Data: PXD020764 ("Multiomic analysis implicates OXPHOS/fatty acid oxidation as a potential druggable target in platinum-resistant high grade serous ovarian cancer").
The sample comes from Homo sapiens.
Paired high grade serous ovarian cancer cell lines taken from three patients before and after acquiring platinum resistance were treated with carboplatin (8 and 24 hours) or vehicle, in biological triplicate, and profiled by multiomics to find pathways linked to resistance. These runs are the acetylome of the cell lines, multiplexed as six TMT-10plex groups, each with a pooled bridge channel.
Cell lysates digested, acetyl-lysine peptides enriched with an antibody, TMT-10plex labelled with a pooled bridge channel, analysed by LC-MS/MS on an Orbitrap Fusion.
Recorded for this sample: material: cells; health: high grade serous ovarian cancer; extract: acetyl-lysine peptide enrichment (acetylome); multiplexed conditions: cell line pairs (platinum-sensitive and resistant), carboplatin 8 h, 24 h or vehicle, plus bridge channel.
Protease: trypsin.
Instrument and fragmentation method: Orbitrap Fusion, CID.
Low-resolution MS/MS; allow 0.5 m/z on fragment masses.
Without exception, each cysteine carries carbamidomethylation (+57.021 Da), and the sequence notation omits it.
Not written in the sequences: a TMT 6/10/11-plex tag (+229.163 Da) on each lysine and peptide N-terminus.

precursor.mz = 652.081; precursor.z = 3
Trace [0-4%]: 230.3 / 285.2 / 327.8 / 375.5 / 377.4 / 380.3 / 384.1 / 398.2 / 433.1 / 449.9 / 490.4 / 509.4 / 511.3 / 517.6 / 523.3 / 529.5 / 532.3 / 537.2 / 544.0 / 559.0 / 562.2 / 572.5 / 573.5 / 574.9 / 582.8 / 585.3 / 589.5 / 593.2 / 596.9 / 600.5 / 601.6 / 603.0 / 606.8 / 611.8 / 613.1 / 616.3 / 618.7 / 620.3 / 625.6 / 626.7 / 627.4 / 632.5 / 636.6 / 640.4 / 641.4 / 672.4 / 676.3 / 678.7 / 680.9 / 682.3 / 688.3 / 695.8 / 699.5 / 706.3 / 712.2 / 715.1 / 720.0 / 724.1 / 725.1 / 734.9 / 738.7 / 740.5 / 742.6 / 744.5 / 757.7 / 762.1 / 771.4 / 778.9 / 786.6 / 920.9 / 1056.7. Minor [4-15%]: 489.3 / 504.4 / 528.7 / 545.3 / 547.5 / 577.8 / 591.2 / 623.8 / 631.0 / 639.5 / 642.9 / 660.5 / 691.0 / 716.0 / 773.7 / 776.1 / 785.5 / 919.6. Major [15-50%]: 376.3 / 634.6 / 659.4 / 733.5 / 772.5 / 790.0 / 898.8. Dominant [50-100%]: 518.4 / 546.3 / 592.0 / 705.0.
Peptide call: GGNLTLLHFLLGLK [0.99]
Bond coverage: 9 of 13 | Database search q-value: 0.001 | Protein match: Nucleolar pre-ribosomal-associated protein 1 (URB1, O60287) | Organism: Homo sapiens | Precursor neutral mass: 1953.221 Da
Annotation:
y1+ +K: 376.3
y2+ +L: 489.3
y3+ +G: 546.3
y4+ +L: 659.4
y5+ +L: 772.5
y6+ +F: 919.6
y7+ +H: 1056.7
y7++: 528.7
b5+: 672.4
b6+ +L: 785.5
b8++ +LH: 518.4
b9++ +F: 592.0
b11++ +LL: 705.0
b12++ +G: 733.5
b13++ +L: 790.0
y1+ iso1: 377.4
y2+ iso1: 490.4
y3+ iso1: 547.5
y4+ iso1: 660.5
b6+ iso1: 786.6